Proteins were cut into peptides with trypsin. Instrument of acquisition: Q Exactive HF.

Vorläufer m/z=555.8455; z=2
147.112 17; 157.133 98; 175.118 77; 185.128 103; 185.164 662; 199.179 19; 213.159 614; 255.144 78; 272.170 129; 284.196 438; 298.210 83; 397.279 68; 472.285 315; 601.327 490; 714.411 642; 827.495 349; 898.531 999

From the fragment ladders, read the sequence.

The neutral mass of the precursor (m/z 555.8455, 2+) is 1109.676 Da.

y series from the C-terminal end, starting value H2O + H+ (19.018):
y1 175.118: +156.100 = R
y2 272.170: +97.052 = P
y4 472.285: +200.115 = a gap, perhaps L/I + S, or T + V
y5 601.327: +129.042 = E
y6 714.411: +113.084 = L/I
y7 827.495: +113.084 = L/I
y8 898.531: +71.036 = A
From the last y ion to the intact peptide (MH+): 212.15 = a gap, perhaps L/I + V

Stepping through the b ions from the N-terminus, beginning from a proton (1.007):
b2 213.159: +212.152 = a gap, perhaps L/I + V
b3 284.196: +71.037 = A
b4 397.279: +113.083 = L/I

Together the steps give (212.152 Da)ALLE(200.115 Da)PR, with each open stretch written as its mass. L is written for L/I.

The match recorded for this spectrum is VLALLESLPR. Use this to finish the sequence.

212.152: VL, 212.152 by calculation
200.115: SL, 200.116 by calculation
Whole peptide: calculated 1109.681 Da, measured 1109.676.

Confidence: high, 99%
Assigned peaks:
157.13 → int(LA-CO)
175.12 → y1+
185.13 → int(LA)
185.16 → a2+
213.16 → b2+
255.14 → y2-NH3+
272.17 → y2+
284.20 → b3+
298.21 → int(LAL)
397.28 → b4+
472.29 → y4+
601.33 → y5+
714.41 → y6+
827.50 → y7+
898.53 → y8+